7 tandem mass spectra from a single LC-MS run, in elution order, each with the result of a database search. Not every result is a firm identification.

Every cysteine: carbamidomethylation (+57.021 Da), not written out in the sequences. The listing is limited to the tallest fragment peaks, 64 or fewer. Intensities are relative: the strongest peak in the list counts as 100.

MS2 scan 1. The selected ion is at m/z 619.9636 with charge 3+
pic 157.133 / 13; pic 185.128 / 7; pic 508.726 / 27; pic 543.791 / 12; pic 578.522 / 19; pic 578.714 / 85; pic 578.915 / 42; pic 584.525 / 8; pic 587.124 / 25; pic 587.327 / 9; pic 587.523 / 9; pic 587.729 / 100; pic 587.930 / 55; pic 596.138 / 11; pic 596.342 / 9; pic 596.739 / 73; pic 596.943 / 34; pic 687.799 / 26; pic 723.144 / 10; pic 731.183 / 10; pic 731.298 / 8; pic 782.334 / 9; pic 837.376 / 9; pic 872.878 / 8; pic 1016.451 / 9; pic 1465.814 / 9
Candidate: LAGK[GG]GTAEPHSASDAGM[Oxidation]K
Estimated probability: 0.60
Lower-ranked matches: none
What each peak is:
pic 157.133 / 13 (a2); pic 185.128 / 7 (b2); pic 508.726 / 27 (y10++); pic 543.791 / 12 (?); pic 578.522 / 19 (?); pic 578.714 / 85 (?); pic 578.915 / 42 (?); pic 584.525 / 8 (?); pic 587.124 / 25 (?); pic 587.327 / 9 (?); pic 587.523 / 9 (?); pic 587.729 / 100 (?); pic 587.930 / 55 (?); pic 596.138 / 11 (?); pic 596.342 / 9 (?); pic 596.739 / 73 (?); pic 596.943 / 34 (?); pic 687.799 / 26 (y14++); pic 723.144 / 10 (?); pic 731.183 / 10 (?); pic 731.298 / 8 (?); pic 782.334 / 9 (y8); pic 837.376 / 9 (y16++); pic 872.878 / 8 (?); pic 1016.451 / 9 (y10); pic 1465.814 / 9 (?)

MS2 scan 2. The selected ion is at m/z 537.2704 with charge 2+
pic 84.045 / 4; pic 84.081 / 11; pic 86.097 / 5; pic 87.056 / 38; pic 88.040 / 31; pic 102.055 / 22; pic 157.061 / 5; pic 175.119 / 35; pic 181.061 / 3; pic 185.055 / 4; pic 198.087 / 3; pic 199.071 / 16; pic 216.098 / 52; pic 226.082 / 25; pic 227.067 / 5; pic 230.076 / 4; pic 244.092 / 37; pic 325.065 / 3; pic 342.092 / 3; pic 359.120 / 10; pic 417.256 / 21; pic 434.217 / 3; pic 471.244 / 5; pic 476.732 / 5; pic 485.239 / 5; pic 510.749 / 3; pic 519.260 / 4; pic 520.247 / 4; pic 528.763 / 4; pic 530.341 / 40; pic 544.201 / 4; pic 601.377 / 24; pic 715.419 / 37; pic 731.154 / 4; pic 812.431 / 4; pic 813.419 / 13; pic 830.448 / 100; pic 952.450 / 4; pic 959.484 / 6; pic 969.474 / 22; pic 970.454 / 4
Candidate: NEDNALK[GG]R
Estimated probability: 0.99
Lower-ranked matches: none
Calculated monoisotopic mass: 1072.5261 Da
Precursor mass error: +0.1 ppm
Taxon: Mus musculus
What each peak is:
pic 84.045 / 4 (immonium E-H2O); pic 84.081 / 11 (?); pic 86.097 / 5 (immonium L/I); pic 87.056 / 38 (a1); pic 88.040 / 31 (immonium D); pic 102.055 / 22 (immonium E); pic 157.061 / 5 (?); pic 175.119 / 35 (y1); pic 181.061 / 3 (?); pic 185.055 / 4 (?); pic 198.087 / 3 (?); pic 199.071 / 16 (?); pic 216.098 / 52 (a2); pic 226.082 / 25 (b2-H2O); pic 227.067 / 5 (b2-NH3); pic 230.076 / 4 (internal DN); pic 244.092 / 37 (b2); pic 325.065 / 3 (?); pic 342.092 / 3 (b3-NH3); pic 359.120 / 10 (b3); pic 417.256 / 21 (y2); pic 434.217 / 3 (?); pic 471.244 / 5 (y7-H2O++); pic 476.732 / 5 (?); pic 485.239 / 5 (?); pic 510.749 / 3 (?); pic 519.260 / 4 (?); pic 520.247 / 4 (?); pic 528.763 / 4 (?); pic 530.341 / 40 (y3); pic 544.201 / 4 (b5); pic 601.377 / 24 (y4); pic 715.419 / 37 (y5); pic 731.154 / 4 (?); pic 812.431 / 4 (y6-H2O); pic 813.419 / 13 (y6-NH3); pic 830.448 / 100 (y6); pic 952.450 / 4 (?); pic 959.484 / 6 (y7); pic 969.474 / 22 (?); pic 970.454 / 4 (?)

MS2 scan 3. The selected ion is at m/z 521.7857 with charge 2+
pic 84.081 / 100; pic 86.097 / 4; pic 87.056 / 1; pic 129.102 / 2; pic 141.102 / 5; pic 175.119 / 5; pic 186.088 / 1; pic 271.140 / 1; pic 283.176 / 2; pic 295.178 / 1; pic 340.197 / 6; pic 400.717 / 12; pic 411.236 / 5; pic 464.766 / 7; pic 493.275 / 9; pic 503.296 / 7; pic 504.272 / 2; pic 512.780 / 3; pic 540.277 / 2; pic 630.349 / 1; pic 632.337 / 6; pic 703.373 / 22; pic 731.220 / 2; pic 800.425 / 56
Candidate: K[GG]PAETNLR
Estimated probability: 0.99
Lower-ranked matches: none
Calculated monoisotopic mass: 1041.5567 Da
Precursor mass error: +0.1 ppm
What each peak is:
pic 84.081 / 100 (?); pic 86.097 / 4 (immonium L/I); pic 87.056 / 1 (immonium N); pic 129.102 / 2 (?); pic 141.102 / 5 (?); pic 175.119 / 5 (y1); pic 186.088 / 1 (?); pic 271.140 / 1 (?); pic 283.176 / 2 (?); pic 295.178 / 1 (?); pic 340.197 / 6 (b2); pic 400.717 / 12 (y7++); pic 411.236 / 5 (b3); pic 464.766 / 7 (?); pic 493.275 / 9 (?); pic 503.296 / 7 (y4); pic 504.272 / 2 (?); pic 512.780 / 3 (parent-H2O++); pic 540.277 / 2 (b4); pic 630.349 / 1 (?); pic 632.337 / 6 (y5); pic 703.373 / 22 (y6); pic 731.220 / 2 (?); pic 800.425 / 56 (y7)

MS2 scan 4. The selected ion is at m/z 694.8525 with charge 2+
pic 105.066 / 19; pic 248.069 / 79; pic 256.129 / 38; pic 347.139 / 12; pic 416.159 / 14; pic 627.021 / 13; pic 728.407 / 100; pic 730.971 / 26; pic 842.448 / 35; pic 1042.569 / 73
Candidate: SCVSLNPGK[GG]NAK
Estimated probability: 0.85
Lower-ranked matches: none
Calculated monoisotopic mass: 1387.6878 Da
Precursor mass error: +1.9 ppm
Taxon: Mus musculus
What each peak is:
pic 105.066 / 19 (?); pic 248.069 / 79 (b2); pic 256.129 / 38 (?); pic 347.139 / 12 (b3); pic 416.159 / 14 (b4-H2O); pic 627.021 / 13 (?); pic 728.407 / 100 (y6); pic 730.971 / 26 (?); pic 842.448 / 35 (y7); pic 1042.569 / 73 (y9)

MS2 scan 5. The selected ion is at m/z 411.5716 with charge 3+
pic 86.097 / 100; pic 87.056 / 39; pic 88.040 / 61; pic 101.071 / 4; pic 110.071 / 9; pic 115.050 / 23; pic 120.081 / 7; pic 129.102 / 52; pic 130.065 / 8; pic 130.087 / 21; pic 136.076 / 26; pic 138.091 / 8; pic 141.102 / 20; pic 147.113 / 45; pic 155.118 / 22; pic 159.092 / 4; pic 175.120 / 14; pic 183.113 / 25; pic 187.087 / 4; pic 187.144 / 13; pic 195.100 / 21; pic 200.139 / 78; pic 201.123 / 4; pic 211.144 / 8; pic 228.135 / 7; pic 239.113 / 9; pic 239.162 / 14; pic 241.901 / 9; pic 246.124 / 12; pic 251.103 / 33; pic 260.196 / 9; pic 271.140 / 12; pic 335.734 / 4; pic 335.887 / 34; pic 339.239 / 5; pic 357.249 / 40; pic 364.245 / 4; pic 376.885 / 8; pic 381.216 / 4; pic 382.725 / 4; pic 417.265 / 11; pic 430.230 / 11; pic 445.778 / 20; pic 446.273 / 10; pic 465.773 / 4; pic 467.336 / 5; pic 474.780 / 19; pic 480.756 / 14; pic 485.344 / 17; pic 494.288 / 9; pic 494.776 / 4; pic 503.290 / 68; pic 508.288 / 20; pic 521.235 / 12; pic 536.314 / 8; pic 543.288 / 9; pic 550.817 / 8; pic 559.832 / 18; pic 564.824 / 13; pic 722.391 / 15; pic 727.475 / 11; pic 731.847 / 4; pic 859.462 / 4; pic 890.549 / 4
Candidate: NIDYK[GG]KPLK
Estimated probability: 0.99
Lower-ranked matches: none
Calculated monoisotopic mass: 1231.6925 Da
Precursor mass error: +0.4 ppm
Taxon: Mus musculus
What each peak is:
pic 86.097 / 100 (immonium L/I); pic 87.056 / 39 (a1); pic 88.040 / 61 (immonium D); pic 101.071 / 4 (?); pic 110.071 / 9 (?); pic 115.050 / 23 (?); pic 120.081 / 7 (?); pic 129.102 / 52 (y1-H2O); pic 130.065 / 8 (?); pic 130.087 / 21 (y1-NH3); pic 136.076 / 26 (immonium Y); pic 138.091 / 8 (?); pic 141.102 / 20 (?); pic 147.113 / 45 (y1); pic 155.118 / 22 (?); pic 159.092 / 4 (?); pic 175.120 / 14 (?); pic 183.113 / 25 (?); pic 187.087 / 4 (?); pic 187.144 / 13 (?); pic 195.100 / 21 (?); pic 200.139 / 78 (a2); pic 201.123 / 4 (?); pic 211.144 / 8 (internal PL); pic 228.135 / 7 (b2); pic 239.113 / 9 (?); pic 239.162 / 14 (?); pic 241.901 / 9 (?); pic 246.124 / 12 (?); pic 251.103 / 33 (?); pic 260.196 / 9 (y2); pic 271.140 / 12 (?); pic 335.734 / 4 (?); pic 335.887 / 34 (?); pic 339.239 / 5 (y3-H2O); pic 357.249 / 40 (y3); pic 364.245 / 4 (y5++); pic 376.885 / 8 (?); pic 381.216 / 4 (?); pic 382.725 / 4 (?); pic 417.265 / 11 (?); pic 430.230 / 11 (?); pic 445.778 / 20 (y6++); pic 446.273 / 10 (?); pic 465.773 / 4 (?); pic 467.336 / 5 (y4-H2O); pic 474.780 / 19 (?); pic 480.756 / 14 (?); pic 485.344 / 17 (y4); pic 494.288 / 9 (y7-H2O++); pic 494.776 / 4 (y7-NH3++); pic 503.290 / 68 (y7++); pic 508.288 / 20 (?); pic 521.235 / 12 (internal DYK[GG]); pic 536.314 / 8 (?); pic 543.288 / 9 (?); pic 550.817 / 8 (?); pic 559.832 / 18 (y8++); pic 564.824 / 13 (?); pic 722.391 / 15 (?); pic 727.475 / 11 (y5); pic 731.847 / 4 (?); pic 859.462 / 4 (?); pic 890.549 / 4 (y6)

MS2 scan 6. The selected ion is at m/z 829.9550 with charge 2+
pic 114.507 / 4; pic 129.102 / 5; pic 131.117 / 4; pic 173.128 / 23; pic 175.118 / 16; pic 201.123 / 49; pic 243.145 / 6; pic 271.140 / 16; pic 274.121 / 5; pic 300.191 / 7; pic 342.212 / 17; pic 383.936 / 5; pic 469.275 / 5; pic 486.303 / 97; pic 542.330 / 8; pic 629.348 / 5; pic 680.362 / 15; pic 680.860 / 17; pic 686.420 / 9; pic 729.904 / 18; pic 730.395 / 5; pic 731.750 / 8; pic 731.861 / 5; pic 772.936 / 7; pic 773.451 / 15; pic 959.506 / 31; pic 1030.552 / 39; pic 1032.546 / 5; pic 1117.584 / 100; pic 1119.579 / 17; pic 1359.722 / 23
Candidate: SLVK[GG]SAEGSTVPLTR
Estimated probability: 0.99
Lower-ranked matches: none
Calculated monoisotopic mass: 1657.8999 Da
Precursor mass error: -2.7 ppm
Taxon: Mus musculus
What each peak is:
pic 114.507 / 4 (?); pic 129.102 / 5 (?); pic 131.117 / 4 (?); pic 173.128 / 23 (a2); pic 175.118 / 16 (y1); pic 201.123 / 49 (b2); pic 243.145 / 6 (?); pic 271.140 / 16 (?); pic 274.121 / 5 (?); pic 300.191 / 7 (b3); pic 342.212 / 17 (internal VK[GG]); pic 383.936 / 5 (?); pic 469.275 / 5 (y4-NH3); pic 486.303 / 97 (y4); pic 542.330 / 8 (b4); pic 629.348 / 5 (?); pic 680.362 / 15 (y12++); pic 680.860 / 17 (y12++ M+1); pic 686.420 / 9 (y6); pic 729.904 / 18 (y13++); pic 730.395 / 5 (?); pic 731.750 / 8 (?); pic 731.861 / 5 (?); pic 772.936 / 7 (?); pic 773.451 / 15 (y7); pic 959.506 / 31 (y9); pic 1030.552 / 39 (y10); pic 1032.546 / 5 (?); pic 1117.584 / 100 (y11); pic 1119.579 / 17 (?); pic 1359.722 / 23 (y12)

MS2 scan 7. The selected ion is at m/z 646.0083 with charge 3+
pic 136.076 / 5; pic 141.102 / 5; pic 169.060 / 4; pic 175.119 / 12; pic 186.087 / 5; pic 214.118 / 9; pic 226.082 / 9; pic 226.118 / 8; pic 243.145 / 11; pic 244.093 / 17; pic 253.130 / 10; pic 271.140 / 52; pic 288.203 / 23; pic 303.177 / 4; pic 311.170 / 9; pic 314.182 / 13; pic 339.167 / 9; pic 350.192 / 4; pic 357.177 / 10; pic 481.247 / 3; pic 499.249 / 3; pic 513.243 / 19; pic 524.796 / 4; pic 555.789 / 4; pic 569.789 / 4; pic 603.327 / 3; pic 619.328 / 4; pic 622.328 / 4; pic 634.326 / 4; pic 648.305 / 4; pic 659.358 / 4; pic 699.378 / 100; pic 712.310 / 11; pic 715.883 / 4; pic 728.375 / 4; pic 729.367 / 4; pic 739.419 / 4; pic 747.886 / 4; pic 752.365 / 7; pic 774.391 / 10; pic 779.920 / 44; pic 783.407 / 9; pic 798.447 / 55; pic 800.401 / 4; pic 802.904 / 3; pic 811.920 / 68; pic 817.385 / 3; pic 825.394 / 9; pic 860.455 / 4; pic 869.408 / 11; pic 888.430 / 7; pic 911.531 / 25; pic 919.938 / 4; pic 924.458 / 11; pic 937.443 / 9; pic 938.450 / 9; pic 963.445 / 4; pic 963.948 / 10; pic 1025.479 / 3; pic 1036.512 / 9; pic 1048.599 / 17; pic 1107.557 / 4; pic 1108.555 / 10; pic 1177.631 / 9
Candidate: AK[GG]GAM[Oxidation]GLEHIVPNAELR
Estimated probability: 0.99
Lower-ranked matches: none
Calculated monoisotopic mass: 1934.9996 Da
Precursor mass error: +1.8 ppm
Taxon: Mus musculus
What each peak is:
pic 136.076 / 5 (?); pic 141.102 / 5 (?); pic 169.060 / 4 (?); pic 175.119 / 12 (y1); pic 186.087 / 5 (internal NA); pic 214.118 / 9 (?); pic 226.082 / 9 (?); pic 226.118 / 8 (?); pic 243.145 / 11 (?); pic 244.093 / 17 (?); pic 253.130 / 10 (?); pic 271.140 / 52 (?); pic 288.203 / 23 (y2); pic 303.177 / 4 (?); pic 311.170 / 9 (internal VPN); pic 314.182 / 13 (b2); pic 339.167 / 9 (?); pic 350.192 / 4 (y6++); pic 357.177 / 10 (?); pic 481.247 / 3 (?); pic 499.249 / 3 (?); pic 513.243 / 19 (b9++); pic 524.796 / 4 (y9++); pic 555.789 / 4 (?); pic 569.789 / 4 (b10++); pic 603.327 / 3 (?); pic 619.328 / 4 (b11++); pic 622.328 / 4 (y16+++); pic 634.326 / 4 (?); pic 648.305 / 4 (?); pic 659.358 / 4 (?); pic 699.378 / 100 (y6); pic 712.310 / 11 (?); pic 715.883 / 4 (?); pic 728.375 / 4 (?); pic 729.367 / 4 (?); pic 739.419 / 4 (?); pic 747.886 / 4 (y13++); pic 752.365 / 7 (?); pic 774.391 / 10 (?); pic 779.920 / 44 (y15-CH4SO++); pic 783.407 / 9 (y14++); pic 798.447 / 55 (y7); pic 800.401 / 4 (?); pic 802.904 / 3 (y15-H2O++); pic 811.920 / 68 (y15++); pic 817.385 / 3 (?); pic 825.394 / 9 (?); pic 860.455 / 4 (?); pic 869.408 / 11 (?); pic 888.430 / 7 (b8); pic 911.531 / 25 (y8); pic 919.938 / 4 (?); pic 924.458 / 11 (?); pic 937.443 / 9 (?); pic 938.450 / 9 (?); pic 963.445 / 4 (?); pic 963.948 / 10 (?); pic 1025.479 / 3 (b9); pic 1036.512 / 9 (?); pic 1048.599 / 17 (y9); pic 1107.557 / 4 (?); pic 1108.555 / 10 (?); pic 1177.631 / 9 (y10)

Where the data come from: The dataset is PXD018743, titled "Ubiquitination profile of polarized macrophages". The sample under study is from Mus musculus. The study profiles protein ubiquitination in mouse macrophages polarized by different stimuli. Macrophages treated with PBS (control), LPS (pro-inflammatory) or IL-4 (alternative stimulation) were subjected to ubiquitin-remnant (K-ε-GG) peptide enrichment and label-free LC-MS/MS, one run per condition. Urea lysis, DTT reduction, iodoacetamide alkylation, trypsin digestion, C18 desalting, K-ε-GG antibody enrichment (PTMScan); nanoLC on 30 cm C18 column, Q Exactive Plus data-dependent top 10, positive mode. Digestion was done with trypsin. Fragmentation was carried out by HCD.